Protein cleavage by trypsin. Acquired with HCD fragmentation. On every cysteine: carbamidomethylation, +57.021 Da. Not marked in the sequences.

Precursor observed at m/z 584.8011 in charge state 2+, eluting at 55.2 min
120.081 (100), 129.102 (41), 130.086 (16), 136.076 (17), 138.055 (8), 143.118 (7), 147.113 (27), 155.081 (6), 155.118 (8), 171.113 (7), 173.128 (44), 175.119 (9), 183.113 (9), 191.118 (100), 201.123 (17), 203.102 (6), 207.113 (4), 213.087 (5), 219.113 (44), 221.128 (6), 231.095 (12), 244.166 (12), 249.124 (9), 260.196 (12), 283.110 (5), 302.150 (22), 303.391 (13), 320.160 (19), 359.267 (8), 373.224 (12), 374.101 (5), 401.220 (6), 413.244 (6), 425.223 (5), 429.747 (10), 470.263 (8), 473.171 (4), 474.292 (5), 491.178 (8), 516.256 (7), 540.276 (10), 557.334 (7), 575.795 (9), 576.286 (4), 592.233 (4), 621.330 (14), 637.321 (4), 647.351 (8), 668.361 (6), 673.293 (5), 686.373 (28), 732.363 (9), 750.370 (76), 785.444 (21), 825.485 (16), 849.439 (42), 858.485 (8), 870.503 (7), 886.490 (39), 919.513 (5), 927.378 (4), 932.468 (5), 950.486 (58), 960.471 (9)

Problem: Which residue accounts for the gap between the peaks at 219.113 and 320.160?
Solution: Gap of 101.047 observed, consistent with residue mass 101.048 for threonine (T).

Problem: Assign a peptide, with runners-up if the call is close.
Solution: AFTVEM[Oxidation]DVIK
Match probability: 0.99

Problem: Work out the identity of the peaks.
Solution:
mz,ion
147.113,y1 +K
260.196,y2 +I
359.267,y3 +V
474.292,y4 +D
621.330,y5 +M[Oxidation]
750.370,y6 +E
849.439,y7 +V
425.223,y7^2+
950.486,y8 +T
219.113,b2 +AF
320.160,b3 +T
129.102,y1-H2O
130.086,y1-NH3
557.334,y5-CH4SO
686.373,y6-CH4SO
732.363,y6-H2O
785.444,y7-CH4SO
886.490,y8-CH4SO
932.468,y8-H2O
540.276,y9-H2O^2+
302.150,b3-H2O
401.220,b4-H2O
191.118,a2
575.795,precursor-H2O^2+
576.286,precursor-NH3^2+
173.128,int. TV-CO
183.113,int. TV-H2O
201.123,int. TV
221.128,int. FT-CO
249.124,int. FT
491.178,int. VEM[Oxidation]D
120.081,imm F